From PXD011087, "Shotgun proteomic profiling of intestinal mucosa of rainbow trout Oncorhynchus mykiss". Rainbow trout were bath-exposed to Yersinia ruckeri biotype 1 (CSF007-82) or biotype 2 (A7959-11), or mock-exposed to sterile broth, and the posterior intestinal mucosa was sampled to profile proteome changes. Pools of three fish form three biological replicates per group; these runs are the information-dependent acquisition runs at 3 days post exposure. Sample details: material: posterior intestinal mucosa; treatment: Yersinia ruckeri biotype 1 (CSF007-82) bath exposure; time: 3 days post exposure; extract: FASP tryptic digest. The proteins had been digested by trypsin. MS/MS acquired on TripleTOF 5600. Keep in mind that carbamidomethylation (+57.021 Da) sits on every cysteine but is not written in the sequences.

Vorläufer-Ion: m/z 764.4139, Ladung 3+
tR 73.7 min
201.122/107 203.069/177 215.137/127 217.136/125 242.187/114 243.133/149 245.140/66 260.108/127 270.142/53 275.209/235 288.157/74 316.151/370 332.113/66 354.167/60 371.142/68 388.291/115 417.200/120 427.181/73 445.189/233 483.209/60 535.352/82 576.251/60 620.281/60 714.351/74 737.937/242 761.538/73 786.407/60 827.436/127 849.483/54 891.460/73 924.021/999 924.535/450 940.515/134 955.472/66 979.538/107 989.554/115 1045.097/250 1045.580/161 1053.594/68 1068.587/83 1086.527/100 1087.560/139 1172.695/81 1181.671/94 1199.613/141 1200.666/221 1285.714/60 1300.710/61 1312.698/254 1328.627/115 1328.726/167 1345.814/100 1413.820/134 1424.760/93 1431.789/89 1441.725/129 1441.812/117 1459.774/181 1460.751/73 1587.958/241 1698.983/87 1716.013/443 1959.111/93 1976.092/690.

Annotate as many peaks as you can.
b2 = 203.07 | int LE-28 = 215.14 | int LK = 242.19 | int LE = 243.13 | int MQ = 260.11 | y2 = 275.21 | a3 = 288.16 | b3 = 316.15 | y3 = 388.29 | a4 = 417.20 | b4-18 = 427.18 | b4 = 445.19 | y4 = 535.35 | y12(2+) = 737.94 | y6 = 761.54 | y15(2+) = 924.02 | y16-18(2+) = 979.54 | y17(2+) = 1045.10 | y11 = 1345.81 | y13 = 1587.96 | y14-17 = 1698.98 | y14 = 1716.01 | y16 = 1976.09

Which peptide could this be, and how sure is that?
1) SDLEMQIEGLREELIFLKK: 99%